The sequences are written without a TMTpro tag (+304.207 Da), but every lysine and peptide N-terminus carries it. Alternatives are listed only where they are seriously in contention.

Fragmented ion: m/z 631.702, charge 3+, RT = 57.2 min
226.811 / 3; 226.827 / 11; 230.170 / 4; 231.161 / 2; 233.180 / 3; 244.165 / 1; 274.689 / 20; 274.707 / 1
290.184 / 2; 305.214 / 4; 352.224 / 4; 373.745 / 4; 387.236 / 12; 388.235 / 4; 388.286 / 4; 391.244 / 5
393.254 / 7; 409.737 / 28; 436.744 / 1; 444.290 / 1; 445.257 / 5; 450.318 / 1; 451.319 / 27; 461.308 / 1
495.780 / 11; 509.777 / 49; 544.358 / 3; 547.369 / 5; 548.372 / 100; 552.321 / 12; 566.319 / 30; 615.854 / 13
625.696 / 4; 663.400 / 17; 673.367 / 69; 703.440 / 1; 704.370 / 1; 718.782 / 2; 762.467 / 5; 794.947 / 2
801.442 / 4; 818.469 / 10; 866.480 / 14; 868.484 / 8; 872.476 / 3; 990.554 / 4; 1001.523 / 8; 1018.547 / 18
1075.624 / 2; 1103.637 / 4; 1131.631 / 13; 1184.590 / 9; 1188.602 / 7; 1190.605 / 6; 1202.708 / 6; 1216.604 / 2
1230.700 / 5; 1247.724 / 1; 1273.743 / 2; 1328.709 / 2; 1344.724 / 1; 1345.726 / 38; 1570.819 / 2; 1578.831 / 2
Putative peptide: RIEDAELVDPK
Est. probability: 99%
Molecular formula: C71[13C]14H143N17[15N]4O26
Calculated mass: 1892.0864 Da
Explained intensity: 76%
Bonds covered: 9 of 10
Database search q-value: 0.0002
Taxon: Bdellovibrio bacteriovorus
Precursor neutral mass: 1892.084 Da
Assignments: y1 (451.319); y2 (548.372); y2²⁺ (274.689); y3 (663.400); y4 (762.467); y7 (1075.624); b1²⁺ (231.161); b3 (703.440); b3²⁺ (352.224); b4 (818.469); b4²⁺ (409.737); b5²⁺ (445.257); b6 (1018.547); b6²⁺ (509.777); b7 (1131.631); b7²⁺ (566.319); b8 (1230.700); b8²⁺ (615.854); b9 (1345.726); b9²⁺ (673.367); b4-NH3 (801.442); b5-NH3 (872.476); b5-NH3²⁺ (436.744); b6-NH3 (1001.523); b9-NH3 (1328.709); a6 (990.554); a7 (1103.637); a8 (1202.708); precursor-H2O³⁺ (625.696); tag ion (305.214)

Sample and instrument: This one is from Bdellovibrio bacteriovorus HD100. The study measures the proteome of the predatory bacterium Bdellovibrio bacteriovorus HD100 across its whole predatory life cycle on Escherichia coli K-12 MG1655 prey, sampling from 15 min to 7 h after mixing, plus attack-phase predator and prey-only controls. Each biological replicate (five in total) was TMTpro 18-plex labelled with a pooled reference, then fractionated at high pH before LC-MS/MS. Recorded for this sample: strain: HD100 and K-12 MG1655; material: cell pellet; genotype: wild type; medium: Ca/HEPES buffer. Cleaved with trypsin. The peptides were measured on Orbitrap Fusion Lumos.